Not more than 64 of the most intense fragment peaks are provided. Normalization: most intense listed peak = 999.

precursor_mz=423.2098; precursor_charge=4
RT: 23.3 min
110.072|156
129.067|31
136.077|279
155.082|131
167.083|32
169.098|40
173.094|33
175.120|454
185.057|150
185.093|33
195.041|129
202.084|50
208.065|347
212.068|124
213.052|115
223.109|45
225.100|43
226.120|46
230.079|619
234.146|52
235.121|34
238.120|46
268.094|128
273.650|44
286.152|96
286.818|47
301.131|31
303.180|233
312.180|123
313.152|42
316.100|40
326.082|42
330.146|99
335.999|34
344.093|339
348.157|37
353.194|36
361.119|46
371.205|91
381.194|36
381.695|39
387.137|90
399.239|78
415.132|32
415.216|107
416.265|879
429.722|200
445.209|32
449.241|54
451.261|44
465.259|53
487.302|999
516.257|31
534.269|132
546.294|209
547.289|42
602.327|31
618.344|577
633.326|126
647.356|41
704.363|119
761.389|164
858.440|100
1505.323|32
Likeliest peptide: GAPSYPASTPGASPHHR
ID confidence: secure
Calculated mass: 1688.8019 Da
Precursor mass error: +4.8 ppm
Bonds covered: 11 of 16
Precursor neutral mass: 1688.810 Da
Annotated peaks:
* 175.120 = y1
* 312.180 = y2
* 449.241 = y3
* 546.294 = y4
* 273.650 = y4++
* 633.326 = y5
* 704.363 = y6
* 761.389 = y7
* 381.194 = y7++
* 858.440 = y8
* 429.722 = y8++
* 286.818 = y8+++
* 129.067 = b2
* 226.120 = b3
* 313.152 = b4
* 330.146 = internal PSY-H2O
* 348.157 = internal PSY
* 445.209 = internal PSYP
* 110.072 = immonium H
* 136.077 = immonium Y

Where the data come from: Source species: Homo sapiens. Which fragmentation method? HCD.